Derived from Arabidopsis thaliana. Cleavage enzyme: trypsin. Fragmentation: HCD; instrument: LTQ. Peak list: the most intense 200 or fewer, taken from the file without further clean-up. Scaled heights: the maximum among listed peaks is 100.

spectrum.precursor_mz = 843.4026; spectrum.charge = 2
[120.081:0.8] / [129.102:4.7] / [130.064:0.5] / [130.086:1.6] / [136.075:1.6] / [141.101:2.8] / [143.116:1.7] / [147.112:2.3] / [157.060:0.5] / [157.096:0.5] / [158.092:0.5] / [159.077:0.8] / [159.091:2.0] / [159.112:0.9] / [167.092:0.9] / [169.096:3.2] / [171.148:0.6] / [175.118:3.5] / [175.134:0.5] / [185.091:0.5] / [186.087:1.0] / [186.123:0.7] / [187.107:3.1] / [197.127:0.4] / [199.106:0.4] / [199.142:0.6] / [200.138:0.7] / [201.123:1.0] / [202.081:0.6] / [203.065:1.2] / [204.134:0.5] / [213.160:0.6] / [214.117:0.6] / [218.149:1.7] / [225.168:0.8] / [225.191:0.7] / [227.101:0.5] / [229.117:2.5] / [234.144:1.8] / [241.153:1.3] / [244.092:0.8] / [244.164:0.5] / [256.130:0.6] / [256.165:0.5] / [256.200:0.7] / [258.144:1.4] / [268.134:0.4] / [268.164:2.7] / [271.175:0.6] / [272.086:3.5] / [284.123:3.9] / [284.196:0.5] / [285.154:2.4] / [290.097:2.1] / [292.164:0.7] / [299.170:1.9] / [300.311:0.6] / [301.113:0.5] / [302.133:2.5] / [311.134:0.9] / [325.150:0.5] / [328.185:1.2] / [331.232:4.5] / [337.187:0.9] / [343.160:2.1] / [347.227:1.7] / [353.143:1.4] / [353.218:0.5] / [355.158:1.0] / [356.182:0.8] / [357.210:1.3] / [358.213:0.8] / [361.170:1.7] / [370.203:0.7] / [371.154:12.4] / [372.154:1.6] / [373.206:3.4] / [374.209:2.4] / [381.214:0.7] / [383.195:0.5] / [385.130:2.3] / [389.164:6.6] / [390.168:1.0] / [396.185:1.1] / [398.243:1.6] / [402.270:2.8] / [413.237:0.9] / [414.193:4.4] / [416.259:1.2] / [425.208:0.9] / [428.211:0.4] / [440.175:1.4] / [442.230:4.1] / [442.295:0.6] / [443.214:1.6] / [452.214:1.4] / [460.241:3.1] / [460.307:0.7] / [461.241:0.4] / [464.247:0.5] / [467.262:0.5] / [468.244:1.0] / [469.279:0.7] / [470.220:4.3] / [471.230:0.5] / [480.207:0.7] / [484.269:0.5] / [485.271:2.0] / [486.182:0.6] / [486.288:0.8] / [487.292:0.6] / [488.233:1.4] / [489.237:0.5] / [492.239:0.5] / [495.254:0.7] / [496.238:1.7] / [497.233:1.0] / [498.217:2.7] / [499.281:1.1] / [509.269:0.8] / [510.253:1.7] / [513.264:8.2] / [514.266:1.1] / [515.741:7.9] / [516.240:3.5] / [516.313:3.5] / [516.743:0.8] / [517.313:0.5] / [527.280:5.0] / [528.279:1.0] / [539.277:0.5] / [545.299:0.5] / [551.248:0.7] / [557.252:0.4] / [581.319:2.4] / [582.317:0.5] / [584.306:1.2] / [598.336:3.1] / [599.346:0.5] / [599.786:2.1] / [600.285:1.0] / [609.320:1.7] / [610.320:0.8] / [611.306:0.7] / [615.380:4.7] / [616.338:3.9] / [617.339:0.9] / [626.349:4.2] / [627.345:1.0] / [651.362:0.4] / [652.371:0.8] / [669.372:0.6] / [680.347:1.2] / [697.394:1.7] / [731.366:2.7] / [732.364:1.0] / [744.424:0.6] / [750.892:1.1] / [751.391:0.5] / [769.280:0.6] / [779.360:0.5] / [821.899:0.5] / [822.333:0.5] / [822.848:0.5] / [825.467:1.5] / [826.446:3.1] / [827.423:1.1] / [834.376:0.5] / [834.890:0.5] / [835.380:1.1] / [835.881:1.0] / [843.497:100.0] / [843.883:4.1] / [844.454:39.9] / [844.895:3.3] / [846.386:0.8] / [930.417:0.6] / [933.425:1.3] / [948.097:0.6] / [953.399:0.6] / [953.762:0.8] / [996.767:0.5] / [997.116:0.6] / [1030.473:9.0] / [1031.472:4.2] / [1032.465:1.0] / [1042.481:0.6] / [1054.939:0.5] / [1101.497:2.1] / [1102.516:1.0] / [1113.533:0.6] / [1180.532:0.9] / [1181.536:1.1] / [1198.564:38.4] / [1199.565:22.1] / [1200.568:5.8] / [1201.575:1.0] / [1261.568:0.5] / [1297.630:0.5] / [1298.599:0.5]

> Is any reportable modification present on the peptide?
Modifications to report: none.

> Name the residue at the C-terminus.
Arginine, i.e. R.

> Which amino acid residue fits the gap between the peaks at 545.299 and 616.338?
A residue mass of 71.037, that of alanine (A), matches the observed gap of 71.039.

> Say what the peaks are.
175.118 y_1
416.259 y_3
545.299 y_4
616.338 y_5
731.366 y_6
846.386 y_7
933.425 y_8
1030.473 y_9
515.741 y_9++
1198.564 y_11
599.786 y_11++
1297.630 y_12
187.107 b_2
302.133 b_3
389.164 b_4
488.233 b_5
158.092 y_1-NH3
271.175 y_2-NH3
1181.536 y_11-NH3
169.096 b_2-H2O
284.123 b_3-H2O
371.154 b_4-H2O
470.220 b_5-H2O
159.112 a_2
361.170 a_4
460.241 a_5
834.890 prec-NH3++
157.096 internal PS-CO
185.091 internal PS
197.127 internal VP
203.065 internal SD
256.130 internal APS
268.164 internal VPA
272.086 internal SDS-H2O
290.097 internal SDS
442.230 internal AEQL
486.182 internal PSDDA
372.154 b_4-H2O iso1
390.168 b_4 iso1
461.241 a_5 iso1
489.237 b_5 iso1
516.240 y_9++ iso1
516.743 y_9++ iso2
600.285 y_11++ iso1
617.339 y_5 iso1
732.364 y_6 iso1
1031.472 y_9 iso1
1199.565 y_11 iso1
1200.568 y_11 iso2
1201.575 y_11 iso3

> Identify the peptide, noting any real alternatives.
VSDSVPAPSDDAEQLR - very high, 99%

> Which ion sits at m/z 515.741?
That's y_9++ at m/z 515.741, in other words the last 9 residues (PSDDAEQLR), charge 2+.